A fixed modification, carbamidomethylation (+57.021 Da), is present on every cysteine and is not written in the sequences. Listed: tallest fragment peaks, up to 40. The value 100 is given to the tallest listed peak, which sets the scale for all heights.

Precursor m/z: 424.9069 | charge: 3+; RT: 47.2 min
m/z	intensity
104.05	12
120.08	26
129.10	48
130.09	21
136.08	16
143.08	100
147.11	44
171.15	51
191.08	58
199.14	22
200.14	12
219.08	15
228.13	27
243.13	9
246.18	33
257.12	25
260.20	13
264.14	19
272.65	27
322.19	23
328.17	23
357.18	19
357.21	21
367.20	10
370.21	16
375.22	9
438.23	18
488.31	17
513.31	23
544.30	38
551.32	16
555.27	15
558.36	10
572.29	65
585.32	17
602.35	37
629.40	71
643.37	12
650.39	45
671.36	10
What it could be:
1. GNRPFVNLEVK | 0.99
Modified residues: none | Molecular formula: C57H93N17O16 | Monoisotopic mass: 1271.6986 Da | Precursor error: +0.2 ppm | Intensity explained: 43% | Bond coverage: 8 of 10 | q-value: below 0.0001 | Residues the ladder does not order: G1-N2, P4-F5
Ions assigned:
| m/z | ion |
|---|---|
| 147.11 | y1 |
| 246.18 | y2 |
| 375.22 | y3 |
| 488.31 | y4 |
| 602.35 | y5 |
| 551.32 | y9^2 |
| 328.17 | b3 |
| 572.29 | b5 |
| 671.36 | b6 |
| 129.10 | y1-H2O |
| 130.09 | y1-NH3 |
| 357.21 | y3-H2O |
| 585.32 | y5-NH3 |
| 555.27 | b5-NH3 |
| 544.30 | a5 |
| 643.37 | a6 |
| 357.18 | internal NLE |
| 120.08 | imm F |

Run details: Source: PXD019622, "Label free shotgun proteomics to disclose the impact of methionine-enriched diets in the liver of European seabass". Taxonomy: Dicentrarchus labrax. The peptides come from proteins digested with trypsin. Acquisition instrument: Q Exactive.